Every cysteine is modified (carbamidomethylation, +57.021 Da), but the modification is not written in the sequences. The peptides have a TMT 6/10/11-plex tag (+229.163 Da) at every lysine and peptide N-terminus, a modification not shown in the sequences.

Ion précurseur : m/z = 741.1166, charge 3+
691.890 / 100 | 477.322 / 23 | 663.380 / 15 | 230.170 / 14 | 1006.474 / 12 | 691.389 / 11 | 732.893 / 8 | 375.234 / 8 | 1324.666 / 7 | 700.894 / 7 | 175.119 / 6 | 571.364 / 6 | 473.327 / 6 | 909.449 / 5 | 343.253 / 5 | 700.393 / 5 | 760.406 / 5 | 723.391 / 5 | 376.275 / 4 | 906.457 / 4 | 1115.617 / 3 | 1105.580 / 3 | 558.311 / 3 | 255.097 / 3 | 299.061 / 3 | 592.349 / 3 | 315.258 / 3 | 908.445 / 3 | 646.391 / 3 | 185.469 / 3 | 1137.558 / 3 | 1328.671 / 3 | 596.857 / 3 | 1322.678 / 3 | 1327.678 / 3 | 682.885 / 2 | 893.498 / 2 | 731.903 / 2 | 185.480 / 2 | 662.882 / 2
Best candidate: LHEKPEVPNFVPK, 0.90
Mods: only the fixed ones
Theoretical neutral mass: 2220.3239 Da
Explained intensity: 12%
Backbone bonds with an ion: 5 of 12
Protein: Methionine aminopeptidase (map, A0A6P1ZDX2)
Position in protein: 180-192
Organism: Oceanidesulfovibrio marinus
Precursor neutral mass: 2220.328 Da
Residues whose order the peaks leave open: H2-E6, P8-V11
Identified fragments:
y1 +K	376.275
y2 +P	473.327
b1 +L	343.253
b6^2	596.857
b7^2 +V	646.391
a1	315.258
whole tag	230.170

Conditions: In terms of species, the sample is from Oceanidesulfovibrio marinus. Experimental condition: run type: fraction series; strain: CS1; material: cells. Proteins were subjected to digestion with trypsin. How were the spectra acquired? On Q Exactive Plus, using HCD.